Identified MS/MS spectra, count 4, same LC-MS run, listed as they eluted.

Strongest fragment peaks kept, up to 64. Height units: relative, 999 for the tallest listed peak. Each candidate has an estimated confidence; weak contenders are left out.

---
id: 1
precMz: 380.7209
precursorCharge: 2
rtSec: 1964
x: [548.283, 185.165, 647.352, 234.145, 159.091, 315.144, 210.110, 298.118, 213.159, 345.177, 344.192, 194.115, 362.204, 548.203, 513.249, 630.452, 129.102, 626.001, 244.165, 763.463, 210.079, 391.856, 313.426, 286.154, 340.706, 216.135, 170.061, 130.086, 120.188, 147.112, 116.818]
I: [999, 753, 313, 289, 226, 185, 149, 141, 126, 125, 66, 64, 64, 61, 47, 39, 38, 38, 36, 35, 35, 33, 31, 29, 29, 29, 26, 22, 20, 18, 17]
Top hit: LVWQSK, 99%
Modified residues: none; Elemental formula: C36H57N9O9; Protein: Ferrochelatase, mitochondrial (FECH, P22830); Neutral mass: 759.427 Da
Fragment matches: y1-H2O (129.102), y1-NH3 (130.086), y1 (147.112), Imm-W (159.091), a2 (185.165), b2 (213.159), y2-H2O (216.135), y2 (234.145), VW internal (286.154), WQ internal (315.144), y3-H2O (344.192), y3-NH3 (345.177), y3 (362.204), y4 (548.283), y5 (647.352)

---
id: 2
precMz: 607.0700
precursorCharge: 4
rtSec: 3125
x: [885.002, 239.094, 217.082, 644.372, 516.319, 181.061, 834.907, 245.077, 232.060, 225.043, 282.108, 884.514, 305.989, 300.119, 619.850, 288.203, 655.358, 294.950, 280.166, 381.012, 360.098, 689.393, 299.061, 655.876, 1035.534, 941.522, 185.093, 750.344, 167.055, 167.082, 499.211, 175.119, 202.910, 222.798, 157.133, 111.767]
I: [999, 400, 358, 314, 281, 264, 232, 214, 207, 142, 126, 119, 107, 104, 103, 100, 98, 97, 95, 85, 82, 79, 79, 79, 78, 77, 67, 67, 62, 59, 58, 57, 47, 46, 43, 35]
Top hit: DEDPSLPGHRPPIWAIQVQ(+0.98)LR, 85%
Modified residues: deamidation on Q19; Elemental formula: C109H169N31O32; Protein: E3 ubiquitin-protein ligase ZNRF4 (ZNRF4, Q8WWF5); Neutral mass: 2424.251 Da
Fragment matches: PS-H2O internal (167.082), y1 (175.119), PS internal (185.093), a2 (217.082), b2 (245.077), DPS-H2O internal (282.108), y2 (288.203), DPS internal (300.119), y4 (516.319), y5 (644.372), y18(3+) (689.393), b15(2+) (834.907), y15(2+) (885.002)

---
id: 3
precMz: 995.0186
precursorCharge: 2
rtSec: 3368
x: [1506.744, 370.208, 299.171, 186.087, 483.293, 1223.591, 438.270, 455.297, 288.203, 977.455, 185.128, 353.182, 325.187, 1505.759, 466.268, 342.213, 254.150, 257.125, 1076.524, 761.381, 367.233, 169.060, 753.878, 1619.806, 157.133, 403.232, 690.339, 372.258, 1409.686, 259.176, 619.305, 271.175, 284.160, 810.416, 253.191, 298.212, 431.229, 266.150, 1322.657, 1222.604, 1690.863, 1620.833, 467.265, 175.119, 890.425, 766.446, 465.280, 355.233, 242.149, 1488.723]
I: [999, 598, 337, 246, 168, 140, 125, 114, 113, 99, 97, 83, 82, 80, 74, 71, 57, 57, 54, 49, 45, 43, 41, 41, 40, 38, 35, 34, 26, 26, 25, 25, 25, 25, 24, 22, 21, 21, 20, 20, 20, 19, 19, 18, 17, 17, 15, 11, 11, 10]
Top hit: GQIAIPSVFVSEAASQ(+0.98)DLR, 99%
Modified residues: deamidation on Q16; Elemental formula: C87H141N23O30; Protein: E3 ubiquitin-protein ligase ZNRF4 (ZNRF4, Q8WWF5); Neutral mass: 1988.023 Da
Fragment matches: IA-CO internal (157.133), b2-NH3 (169.060), y1 (175.119), IA internal (185.128), b2 (186.087), QI internal (242.149), PSV-H2O internal (266.150), a3 (271.175), PSV internal (284.160), y2 (288.203), IAI internal (298.212), b3 (299.171), a4 (342.213), b4-NH3 (353.182), b4 (370.208), y3 (403.232), PSVF internal (431.229), a5 (455.297), b5-H2O (465.280), b5-NH3 (466.268), b5 (483.293), y5 (619.305), y6 (690.339), y14(2+) (753.878), y7 (761.381), b8 (766.446), y15(2+) (810.416), y8 (890.425), y9 (977.455), y10 (1076.524), y11 (1223.591), y12 (1322.657), y13 (1409.686), y14-H2O (1488.723), y14 (1506.744), y16 (1690.863)

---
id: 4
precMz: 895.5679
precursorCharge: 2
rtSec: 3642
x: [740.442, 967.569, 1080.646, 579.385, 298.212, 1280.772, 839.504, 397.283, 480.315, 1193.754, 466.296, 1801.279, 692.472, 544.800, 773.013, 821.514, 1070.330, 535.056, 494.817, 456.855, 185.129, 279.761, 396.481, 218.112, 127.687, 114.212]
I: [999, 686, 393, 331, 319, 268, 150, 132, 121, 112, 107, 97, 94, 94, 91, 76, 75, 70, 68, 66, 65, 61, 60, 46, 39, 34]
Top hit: ALLVLSLLQVPAQAVVR, 99%
Modified residues: none; Elemental formula: C83H148N22O21; Protein: E3 ubiquitin-protein ligase ZNRF4 (ZNRF4, Q8WWF5); Neutral mass: 1789.121 Da
Fragment matches: b2 (185.129), b3 (298.212), b4 (397.283), b6-H2O (579.385), b7-H2O (692.472), y7 (740.442), y8 (839.504), y9 (967.569), y10 (1080.646), y11 (1193.754), y12 (1280.772)

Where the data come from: This sample is of Homo sapiens origin. The proteins were cleaved with trypsin. The peptide ions were fragmented by HCD.